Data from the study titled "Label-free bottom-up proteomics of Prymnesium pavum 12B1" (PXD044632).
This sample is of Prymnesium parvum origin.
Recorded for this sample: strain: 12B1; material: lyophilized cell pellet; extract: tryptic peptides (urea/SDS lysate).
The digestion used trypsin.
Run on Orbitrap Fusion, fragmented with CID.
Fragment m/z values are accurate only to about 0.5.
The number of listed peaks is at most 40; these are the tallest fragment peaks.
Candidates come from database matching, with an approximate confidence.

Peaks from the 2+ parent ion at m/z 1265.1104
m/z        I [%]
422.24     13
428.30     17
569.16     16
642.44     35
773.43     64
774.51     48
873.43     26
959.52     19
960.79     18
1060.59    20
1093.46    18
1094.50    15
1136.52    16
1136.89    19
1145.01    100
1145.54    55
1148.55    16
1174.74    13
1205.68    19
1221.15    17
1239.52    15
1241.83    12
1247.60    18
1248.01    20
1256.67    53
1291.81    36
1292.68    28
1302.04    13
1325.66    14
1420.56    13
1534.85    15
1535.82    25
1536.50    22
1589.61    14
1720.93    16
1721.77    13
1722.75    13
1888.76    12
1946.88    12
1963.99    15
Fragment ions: 428.30 = y4, 642.44 = y6, 773.43 = y7, 959.52 = y9, 1060.59 = y10, 1291.81 = y13, 1534.85 = y15, 1145.01 = y22++, 1325.66 = b12, 1093.46 = b10-NH3, 1094.50 = b10-NH3 M+1, 1292.68 = y13 M+1
Leading candidate: QLPEVENGQDQSGSTSVMTLVGPR (90%)
Mods: none | Formula: C104H173N31O40S | Error: -4.5 ppm | Intensity explained: 40% | Backbone bonds with an ion: 9 of 23 | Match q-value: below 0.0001 | Species: Prymnesium parvum | Neutral mass: 2528.206 Da